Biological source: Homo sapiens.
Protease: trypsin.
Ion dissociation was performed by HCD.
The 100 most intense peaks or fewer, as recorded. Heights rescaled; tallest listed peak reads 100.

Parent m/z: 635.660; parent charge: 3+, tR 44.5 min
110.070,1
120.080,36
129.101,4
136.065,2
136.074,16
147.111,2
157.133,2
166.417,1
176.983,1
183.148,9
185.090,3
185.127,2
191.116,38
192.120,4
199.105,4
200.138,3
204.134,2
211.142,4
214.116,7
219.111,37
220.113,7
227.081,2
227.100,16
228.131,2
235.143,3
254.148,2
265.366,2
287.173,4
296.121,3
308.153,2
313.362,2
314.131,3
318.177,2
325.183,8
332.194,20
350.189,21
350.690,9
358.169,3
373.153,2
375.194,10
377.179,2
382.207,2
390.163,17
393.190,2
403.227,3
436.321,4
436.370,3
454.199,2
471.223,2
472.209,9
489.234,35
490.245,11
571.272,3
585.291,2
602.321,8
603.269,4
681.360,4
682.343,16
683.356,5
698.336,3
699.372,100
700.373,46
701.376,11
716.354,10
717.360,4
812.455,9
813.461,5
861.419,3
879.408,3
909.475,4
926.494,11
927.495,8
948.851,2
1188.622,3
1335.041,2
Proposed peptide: AFLASPEYVNLPINGNGK at M+1 - 0.90
PTMs: none | Chemical formula: C87H134N22O26 | Monoisotopic mass: 1902.9840 Da | Matched intensity: 90% | Bonds covered: 14 of 17 | From protein: Glutathione S-transferase P (GSTP1, P09211)
Interpreted peaks: 120.080 Imm-F, 129.101 y1-H2O, 136.074 Imm-Y, 147.111 y1, 157.133 internal LA-CO, 183.148 internal LP-CO, 185.090 internal SP, 185.127 internal LA, 191.116 a2, 192.120 a2+i, 199.105 internal PE-CO, 200.138 internal NL-CO, 204.134 y2, 211.142 internal LP, 214.116 internal VN, 219.111 b2, 220.113 b2+i, 227.100 internal PE, 228.131 internal NL, 296.121 internal SPE-H2O, 314.131 internal SPE, 318.177 y3, 325.183 internal NLP, 332.194 b3, 350.189 y7²⁺, 350.690 y7²⁺+i, 358.169 y4-NH3, 375.194 y4, 377.179 internal YVN, 382.207 internal PING, 390.163 internal PEY, 403.227 b4, 472.209 y5-NH3, 489.234 y5, 585.291 y6-NH3, 602.321 y6, 603.269 internal PEYVN, 682.343 y7-NH3, 698.336 b7-H2O, 699.372 y7, 700.373 y7+i, 701.376 y7+2i, 716.354 b7, 717.360 b7+i, 812.455 y8, 813.461 y8+i, 879.408 b8, 909.475 y9-NH3, 926.494 y9, 927.495 y9+i, 1188.622 y11